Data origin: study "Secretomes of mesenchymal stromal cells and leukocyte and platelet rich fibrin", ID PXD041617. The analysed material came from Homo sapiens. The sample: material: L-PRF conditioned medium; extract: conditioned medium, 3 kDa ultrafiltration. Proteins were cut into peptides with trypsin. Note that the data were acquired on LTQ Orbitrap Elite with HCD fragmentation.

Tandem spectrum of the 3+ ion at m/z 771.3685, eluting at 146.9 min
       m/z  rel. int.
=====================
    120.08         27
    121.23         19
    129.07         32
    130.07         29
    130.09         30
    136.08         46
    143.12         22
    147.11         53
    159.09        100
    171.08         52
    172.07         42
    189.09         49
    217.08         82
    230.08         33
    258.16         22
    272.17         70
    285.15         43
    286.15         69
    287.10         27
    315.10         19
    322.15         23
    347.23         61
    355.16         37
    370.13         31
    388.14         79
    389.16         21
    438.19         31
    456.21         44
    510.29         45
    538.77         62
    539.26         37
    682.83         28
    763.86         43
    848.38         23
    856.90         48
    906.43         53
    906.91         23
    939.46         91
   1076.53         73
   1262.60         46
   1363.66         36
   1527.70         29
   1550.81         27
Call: TDNGIVWYTWHGWWYSLK (99%)
Modified residues: none
Formula: C114H146N26O27
Theoretical neutral mass: 2311.0851 Da
Precursor mass error: -0.6 ppm
Bonds covered: 12 of 17
Organism: Homo sapiens
Measured neutral mass: 2311.084 Da
Order not fixed by the main ion series: T1-D2, N3-G4, G12-W14, S16-L17
Ion assignments: 159.09 (Imm-W) | 939.46 (y7) | 217.08 (b2) | 388.14 (b4) | 1076.53 (y8) | 286.15 (int VW) | 538.77 (y8++) | 347.23 (y3) | 906.43 (y13++) | 147.11 (y1) | 189.09 (a2) | 856.90 (y12++) | 136.08 (Imm-Y) | 1262.60 (y9) | 510.29 (y4) | 285.15 (int NGI) | 763.86 (y11++) | 172.07 (int NG) | 1363.66 (y10) | 370.13 (b4-H2O) | 130.09 (y1-NH3) | 287.10 (int DNG) | 848.38 (y12-NH3++)